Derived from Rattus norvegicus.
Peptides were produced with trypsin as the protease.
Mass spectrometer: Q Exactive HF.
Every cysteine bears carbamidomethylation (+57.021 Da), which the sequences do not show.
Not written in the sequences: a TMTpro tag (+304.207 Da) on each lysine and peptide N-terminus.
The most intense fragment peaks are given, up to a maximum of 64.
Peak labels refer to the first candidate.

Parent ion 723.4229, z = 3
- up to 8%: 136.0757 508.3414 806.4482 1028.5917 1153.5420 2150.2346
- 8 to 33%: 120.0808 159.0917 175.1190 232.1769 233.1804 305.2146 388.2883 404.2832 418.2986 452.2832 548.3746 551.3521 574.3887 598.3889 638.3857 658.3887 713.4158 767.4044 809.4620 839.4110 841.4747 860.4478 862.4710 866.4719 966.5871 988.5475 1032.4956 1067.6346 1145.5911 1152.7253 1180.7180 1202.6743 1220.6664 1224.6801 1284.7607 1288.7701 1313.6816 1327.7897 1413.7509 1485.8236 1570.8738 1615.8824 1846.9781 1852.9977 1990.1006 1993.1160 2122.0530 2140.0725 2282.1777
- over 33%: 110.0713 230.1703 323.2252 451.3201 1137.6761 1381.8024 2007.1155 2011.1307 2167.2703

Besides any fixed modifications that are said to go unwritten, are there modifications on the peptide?
Nope.

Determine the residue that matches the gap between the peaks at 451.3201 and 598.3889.
The spacing comes out at 147.0688. That corresponds to phenylalanine (F), residue mass 147.0684.

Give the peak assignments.
451.3201  y1+
598.3889  y2+
713.4158  y3+
841.4747  y4+
988.5475  y5+
1202.6743  y7+
966.5871  b3+
1067.6346  b4+
1180.7180  b5+
1327.7897  b6+
1570.8738  b8+
1152.7253  a5+
120.0808  immonium F
305.2146  intact tag

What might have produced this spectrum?
1. NKDTLFQDFK (firm, 99%)

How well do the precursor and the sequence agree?
The calculated m/z equals 723.4226; accordingly, the error equals +0.5 ppm.

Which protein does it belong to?
Unconventional myosin-Id (Myo1d, Q63357), residues 523 to 532.